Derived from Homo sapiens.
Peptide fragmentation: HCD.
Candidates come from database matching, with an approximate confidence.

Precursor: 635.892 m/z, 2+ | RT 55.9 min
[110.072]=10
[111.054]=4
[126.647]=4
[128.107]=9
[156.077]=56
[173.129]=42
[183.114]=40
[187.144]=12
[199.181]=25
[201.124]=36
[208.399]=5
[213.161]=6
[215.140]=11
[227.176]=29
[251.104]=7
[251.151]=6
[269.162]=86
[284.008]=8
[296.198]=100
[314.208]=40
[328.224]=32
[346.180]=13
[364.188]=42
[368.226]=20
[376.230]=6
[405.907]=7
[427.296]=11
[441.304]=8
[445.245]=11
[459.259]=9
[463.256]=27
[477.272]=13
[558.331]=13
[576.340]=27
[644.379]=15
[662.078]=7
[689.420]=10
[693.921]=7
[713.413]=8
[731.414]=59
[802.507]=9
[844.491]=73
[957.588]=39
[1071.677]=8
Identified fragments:
| m/z | ion |
|---|---|
| 156.077 | y1+ +H |
| 269.162 | y2+ +L |
| 368.226 | y3+ +V |
| 644.379 | y5+ +YL |
| 731.414 | y6+ +S |
| 844.491 | y7+ +L |
| 957.588 | y8+ +L |
| 201.124 | b2+ +VT |
| 314.208 | b3+ +L |
| 427.296 | b4+ +L |
| 251.151 | y2-H2O+ |
| 183.114 | b2-H2O+ |
| 296.198 | b3-H2O+ |
| 173.129 | a2+ |
| 187.144 | int(TL-CO) |
| 199.181 | int(LL-CO) |
| 213.161 | int(LV) |
| 215.140 | int(TL) |
| 227.176 | int(LL) |
| 251.104 | int(SY) |
| 328.224 | int(TLL) |
| 346.180 | int(LSY-H2O) |
| 364.188 | int(LSY) |
| 463.256 | int(SYLV) |
| 477.272 | int(LLSY) |
| 110.072 | Imm-H |
Top candidate: VTLLLSYLVLH [high, 99%]
Share of listed intensity explained: 84%; Taxon: Homo sapiens; Measured neutral mass: 1269.769 Da; Stretches of unproven order: V1-T2, Y7-L8